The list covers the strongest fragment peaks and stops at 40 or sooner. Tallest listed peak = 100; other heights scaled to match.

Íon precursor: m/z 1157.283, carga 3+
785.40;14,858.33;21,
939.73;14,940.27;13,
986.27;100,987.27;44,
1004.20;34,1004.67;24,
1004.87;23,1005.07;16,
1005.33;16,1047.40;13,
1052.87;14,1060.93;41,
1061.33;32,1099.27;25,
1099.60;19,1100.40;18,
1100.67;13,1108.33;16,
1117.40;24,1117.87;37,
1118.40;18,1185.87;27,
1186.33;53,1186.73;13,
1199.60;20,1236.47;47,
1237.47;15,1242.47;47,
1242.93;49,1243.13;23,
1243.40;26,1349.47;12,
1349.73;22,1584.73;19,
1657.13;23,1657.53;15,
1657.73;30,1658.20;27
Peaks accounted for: y8 at 986.27 | y10 +HL at 1236.47 | y11 +L at 1349.73 | b9^2 at 858.33 | b10^2 +Y at 939.73 | b11^2 +E at 1004.20 | b12^2 +I at 1060.93 | b13^2 +L at 1117.87 | b14^2 +H at 1186.33 | b15^2 +L at 1242.93 | b21^2 at 1584.73 | y18^2 or b13-18^2 at 1108.33 | y8 M+1 at 987.27 | y10 M+1 at 1237.47
Rank 1: [TMTpro]-FNK[TMTpro]EQQNAFYEILHLPNLTEEQR (confidence 99%)
PTMs: a TMTpro tag on the N-terminus and a TMTpro tag on K3
Formula: C144[13C]14H243N37[15N]4O46
Explained intensity: 48%
Protein's organism: Staphylococcus aureus
Stretches of unproven order: F1-F9, P16-E21, Q22-R23

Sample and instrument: Sampled organism(s): Homo sapiens. Sample conditions: material: pluripotent stem cell chromatin; extract: anti-PCGF3+5 chromatin immunoprecipitation (RIME). Proteolysis was carried out with trypsin. MS instrument: Orbitrap Fusion Lumos | fragmentation: CID. Fragment masses are of low resolution, good to about 0.5 m/z.